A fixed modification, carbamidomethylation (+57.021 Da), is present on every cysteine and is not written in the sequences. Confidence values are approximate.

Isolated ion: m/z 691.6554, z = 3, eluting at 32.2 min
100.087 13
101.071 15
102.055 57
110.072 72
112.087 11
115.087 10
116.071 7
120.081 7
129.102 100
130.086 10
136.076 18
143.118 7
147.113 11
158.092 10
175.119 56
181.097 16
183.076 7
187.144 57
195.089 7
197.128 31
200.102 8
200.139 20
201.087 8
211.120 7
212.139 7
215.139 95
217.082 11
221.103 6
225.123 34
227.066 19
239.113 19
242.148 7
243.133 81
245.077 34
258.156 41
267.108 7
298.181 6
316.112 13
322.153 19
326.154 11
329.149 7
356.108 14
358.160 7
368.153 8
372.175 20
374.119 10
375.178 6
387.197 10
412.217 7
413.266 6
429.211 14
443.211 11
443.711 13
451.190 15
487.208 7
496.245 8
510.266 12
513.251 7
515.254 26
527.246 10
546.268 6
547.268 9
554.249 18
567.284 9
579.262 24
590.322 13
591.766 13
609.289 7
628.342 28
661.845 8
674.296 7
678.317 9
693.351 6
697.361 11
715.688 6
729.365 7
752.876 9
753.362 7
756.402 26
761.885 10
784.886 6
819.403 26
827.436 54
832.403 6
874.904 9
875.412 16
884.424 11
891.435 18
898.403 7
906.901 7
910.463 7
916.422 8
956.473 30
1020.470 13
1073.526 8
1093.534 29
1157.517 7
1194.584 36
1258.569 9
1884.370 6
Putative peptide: [Formyl]-TLEDEAKTHEAQIQEM[Oxidation]R (confidence 85%)
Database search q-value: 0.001
Taxon: Mus musculus
Neutral mass: 2071.944 Da
Fragment assignments: 101.071: Q immonium, 102.055: a1+, 110.072: H immonium, 112.087: R-NH3 immonium, 158.092: y1-NH3+, 175.119: y1+, 215.139: a2+, 225.123: b2-H2O+, 243.133: b2+, 258.156: y2-CH4SO+, 316.112: int DEA, 322.153: y2+, 356.108: int EDE-H2O, 358.160: int LED, 368.153: int THE, 372.175: b3+, 374.119: int EDE, 387.197: y3-CH4SO+, 451.190: y3+, 487.208: b4+, 515.254: y4-CH4SO+, 527.246: b9++, 579.262: y4+, 591.766: b10++, 628.342: y5-CH4SO+, 697.361: y12-CH4SO++, 729.365: y12++, 756.402: y6-CH4SO+, 784.886: y13-H2O++, 827.436: y7-CH4SO+, 891.435: y7+, 898.403: b8-H2O+, 906.901: y15-H2O++, 916.422: b8+, 956.473: y8-CH4SO+, 1020.470: y8+, 1093.534: y9-CH4SO+, 1157.517: y9+, 1194.584: y10-CH4SO+, 1258.569: y10+

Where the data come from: Sampled organism(s): Mus musculus. Neonatal mouse cardiomyocyte lysates were immunoprecipitated with an anti-NLRC5 antibody or control IgG to identify NLRC5-interacting proteins. Runs appear to come from two cell conditions, likely a negative control and NLRC5 overexpression. The proteins underwent trypsin digestion. The peptide ions were fragmented by HCD; the mass spectrometer was Q Exactive HF.